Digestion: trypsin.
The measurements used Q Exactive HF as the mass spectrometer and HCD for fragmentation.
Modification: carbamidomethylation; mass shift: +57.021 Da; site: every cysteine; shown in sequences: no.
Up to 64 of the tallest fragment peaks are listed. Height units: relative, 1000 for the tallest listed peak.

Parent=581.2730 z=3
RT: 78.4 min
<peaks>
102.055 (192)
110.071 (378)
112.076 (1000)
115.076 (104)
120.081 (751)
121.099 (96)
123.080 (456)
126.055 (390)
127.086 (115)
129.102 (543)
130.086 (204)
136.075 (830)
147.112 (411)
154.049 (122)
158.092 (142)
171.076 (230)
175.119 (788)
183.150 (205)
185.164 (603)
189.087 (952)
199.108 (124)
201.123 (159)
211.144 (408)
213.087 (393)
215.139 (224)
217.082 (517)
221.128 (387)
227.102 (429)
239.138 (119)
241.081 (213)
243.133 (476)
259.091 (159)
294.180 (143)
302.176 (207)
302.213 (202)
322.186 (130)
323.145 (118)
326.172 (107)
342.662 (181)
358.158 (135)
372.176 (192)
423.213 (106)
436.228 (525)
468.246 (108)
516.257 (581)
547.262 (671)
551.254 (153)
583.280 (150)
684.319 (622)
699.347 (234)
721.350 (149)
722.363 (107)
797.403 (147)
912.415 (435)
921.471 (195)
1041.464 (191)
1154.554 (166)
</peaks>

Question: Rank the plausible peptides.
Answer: SEEELLEDLHGWER
Conf.: near certain
Lower-ranked matches: -

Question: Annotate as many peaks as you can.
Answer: y1 at 175.12; y4 at 547.26; y5 at 684.32; y5²⁺ at 342.66; y6 at 797.40; y7 at 912.42; y8 at 1041.46; y9 at 1154.55; b2 at 217.08; y1-NH3 at 158.09; a2 at 189.09; int LED at 358.16; int EEL at 372.18; E immonium at 102.06; H immonium at 110.07

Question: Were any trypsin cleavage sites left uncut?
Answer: There are none.